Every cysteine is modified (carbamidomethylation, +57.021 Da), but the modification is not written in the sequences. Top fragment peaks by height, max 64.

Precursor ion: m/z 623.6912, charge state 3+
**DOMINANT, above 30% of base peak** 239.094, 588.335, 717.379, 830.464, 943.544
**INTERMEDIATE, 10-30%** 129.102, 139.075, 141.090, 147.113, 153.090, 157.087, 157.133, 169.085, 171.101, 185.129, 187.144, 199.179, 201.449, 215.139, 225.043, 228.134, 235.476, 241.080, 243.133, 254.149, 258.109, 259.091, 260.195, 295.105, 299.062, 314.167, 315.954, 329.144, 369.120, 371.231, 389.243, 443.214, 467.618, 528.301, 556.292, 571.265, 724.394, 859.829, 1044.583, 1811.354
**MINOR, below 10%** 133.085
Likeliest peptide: LAEEIVGLTLLEAQELK, near certain, 99%
Calculated monoisotopic mass: 1868.0506 Da; Mass error: +0.6 ppm; Intensity explained: 60%; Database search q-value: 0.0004; Precursor neutral mass: 1868.052 Da; Order not shown by the fragments: L1-A2, V6-L8, A13-Q14
Fragment ions:
- y1, 147.113
- y2, 260.195
- y3, 389.243
- y5, 588.335
- y6, 717.379
- y7, 830.464
- y8, 943.544
- y9, 1044.583
- b2, 185.129
- b3, 314.167
- b4, 443.214
- b5, 556.292
- y1-H2O, 129.102
- y3-H2O, 371.231
- a2, 157.133
- a5, 528.301
- internal LT-CO, 187.144
- internal LT, 215.139
- internal EE-H2O, 241.080
- internal EI, 243.133
- internal QE, 258.109
- internal EE, 259.091
- internal EAQ, 329.144

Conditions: Recorded for this sample: organism: bacterioplankton community (unclassified bacteria); material: seawater, 0.2-3 µm filter fraction (free-living bacteria); setting: coastal North Sea, 1 m depth, spring phytoplankton bloom; time: sampling day 7; time of day: 9 pm (late); fraction: gel slice 19. Protease for the digest: trypsin. Measured on Q Exactive (HCD).